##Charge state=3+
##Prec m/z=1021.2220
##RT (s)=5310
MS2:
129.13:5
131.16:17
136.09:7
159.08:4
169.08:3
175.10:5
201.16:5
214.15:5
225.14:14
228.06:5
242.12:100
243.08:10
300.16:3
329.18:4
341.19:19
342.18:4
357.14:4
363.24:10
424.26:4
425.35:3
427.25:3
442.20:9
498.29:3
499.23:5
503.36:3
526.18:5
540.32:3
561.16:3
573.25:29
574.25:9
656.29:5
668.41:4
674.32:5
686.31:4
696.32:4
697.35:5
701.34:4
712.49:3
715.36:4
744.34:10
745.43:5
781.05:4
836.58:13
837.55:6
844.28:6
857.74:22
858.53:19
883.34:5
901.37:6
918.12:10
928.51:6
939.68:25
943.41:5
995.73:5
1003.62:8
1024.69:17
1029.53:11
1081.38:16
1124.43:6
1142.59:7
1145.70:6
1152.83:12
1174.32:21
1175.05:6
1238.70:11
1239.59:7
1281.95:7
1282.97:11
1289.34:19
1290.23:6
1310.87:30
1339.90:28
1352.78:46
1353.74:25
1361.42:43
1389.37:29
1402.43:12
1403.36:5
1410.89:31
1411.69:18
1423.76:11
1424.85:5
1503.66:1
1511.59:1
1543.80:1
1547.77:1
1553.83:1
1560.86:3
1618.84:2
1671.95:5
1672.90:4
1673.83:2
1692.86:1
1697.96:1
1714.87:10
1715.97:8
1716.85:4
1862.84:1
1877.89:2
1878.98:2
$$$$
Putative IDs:
1. IQVTGSEGELGIYPGHAPLLTAIK[+43.0058]PGMIR | 50%
Labelled peaks: 136.09 [Imm-Y] | 175.10 [y1] | 214.15 [a2] | 225.14 [b2-NH3] | 242.12 [b2] | 341.19 [b3] | 424.26 [b4-H2O] | 442.20 [b4] | 499.23 [b5] | 573.25 [y5] | 574.25 [y5 isotope] | 697.35 [b7-H2O] | 712.49 [y13^2] | 715.36 [b7] | 744.34 [y6 or a8] | 781.05 [y14^2] | 883.34 [b9-H2O] | 901.37 [b9] | 928.51 [y8] | 939.68 [y17^2] | 1024.69 [y19^2] | 1029.53 [y9] | 1081.38 [y20^2] | 1142.59 [y10] | 1145.70 [y21^2] | 1174.32 [y22^2] | 1238.70 [y23^2 or y11-NH3] | 1310.87 [y25^2] | 1352.78 [y12] | 1353.74 [y12 isotope] | 1361.42 [y26^2] | 1410.89 [y27^2] | 1423.76 [y13] | 1424.85 [y13 isotope] | 1560.86 [y14] | 1714.87 [y16] | 1715.97 [y16 isotope] | 1877.89 [y17] | 1878.98 [y17 isotope]

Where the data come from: Proteolysis was carried out with trypsin. Instrument: Orbitrap Fusion, HCD. Fragment tolerance: 0.5 m/z.